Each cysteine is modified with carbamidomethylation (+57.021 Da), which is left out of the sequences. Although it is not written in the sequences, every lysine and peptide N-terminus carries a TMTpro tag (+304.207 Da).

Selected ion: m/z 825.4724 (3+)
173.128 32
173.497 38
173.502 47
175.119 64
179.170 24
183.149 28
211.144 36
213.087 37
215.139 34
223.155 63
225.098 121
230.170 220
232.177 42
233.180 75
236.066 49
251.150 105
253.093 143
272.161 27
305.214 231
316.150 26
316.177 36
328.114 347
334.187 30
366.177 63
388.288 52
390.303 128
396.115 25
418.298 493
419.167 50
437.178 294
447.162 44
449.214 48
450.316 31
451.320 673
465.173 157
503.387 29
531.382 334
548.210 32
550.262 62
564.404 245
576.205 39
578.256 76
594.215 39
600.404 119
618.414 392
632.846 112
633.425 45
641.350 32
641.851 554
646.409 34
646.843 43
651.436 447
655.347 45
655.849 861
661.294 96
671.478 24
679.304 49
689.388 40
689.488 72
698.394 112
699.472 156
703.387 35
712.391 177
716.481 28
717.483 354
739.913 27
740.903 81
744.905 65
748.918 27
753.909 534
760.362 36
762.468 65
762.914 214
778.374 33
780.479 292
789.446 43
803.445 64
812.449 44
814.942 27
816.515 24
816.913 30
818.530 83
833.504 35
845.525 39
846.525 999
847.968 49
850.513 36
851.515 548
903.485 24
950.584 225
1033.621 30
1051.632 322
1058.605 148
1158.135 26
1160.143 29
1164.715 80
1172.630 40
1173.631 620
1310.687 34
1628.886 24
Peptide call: LLSVEPDDHLTVAESLK (firm)
Modified residues: only the fixed ones
Molecular formula: C98[13C]14H186N22[15N]4O35
Monoisotopic mass: 2473.3925 Da
Share of listed intensity explained: 78%
Backbone bonds with an ion: 15 of 16
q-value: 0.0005
Protein: RCC1 and BTB domain-containing protein 2 (Rcbtb2, Q6P798)
Organism: Rattus norvegicus
Peaks accounted for: {"b5": 846.53, "b9^2": 655.85, "y1": 451.32, "b8": 1173.63, "y5": 851.52, "b11-H2O^2": 753.91, "b1": 418.30, "y3": 651.44, "b3": 618.41, "b4": 717.48, "internal-PDD": 328.11, "b2": 531.38, "y7": 1051.63, "y4": 780.48, "y2": 564.40, "whole tag": 305.21, "y6": 950.58, "b11^2": 762.91, "b10^2": 712.39, "internal-PDDH": 465.17, "b4-H2O": 699.47, "b7": 1058.61, "internal-DH": 253.09, "a1": 390.30, "internal-DH-CO": 225.10, "b3-H2O": 600.40, "internal-HL": 251.15, "a5": 818.53, "y8": 1164.72, "internal-PDDHL": 578.26, "a4": 689.49, "y4-H2O": 762.47, "b12-H2O^2": 803.45, "internal-DHL": 366.18, "internal-HL-CO": 223.16, "b13^2": 847.97, "internal-PDDHLT": 679.30, "y3-H2O": 633.43, "b12^2": 812.45, "b9-H2O^2": 646.84, "internal-PD": 213.09, "y5-H2O": 833.50, "b10-H2O^2": 703.39, "internal-LT": 215.14, "b9": 1310.69, "y7-H2O": 1033.62, "a2": 503.39, "y12^2": 814.94, "internal-TVA": 272.16, "internal-SVE": 316.15, "y12": 1628.89, "b14-H2O^2": 903.49}

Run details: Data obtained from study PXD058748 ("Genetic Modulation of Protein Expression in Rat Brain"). Sample: Rattus norvegicus. Conditions of this sample: material: whole brain. The protein sample was treated with trypsin for digestion. The peptide ions were fragmented by HCD; the mass spectrometer was Orbitrap Fusion.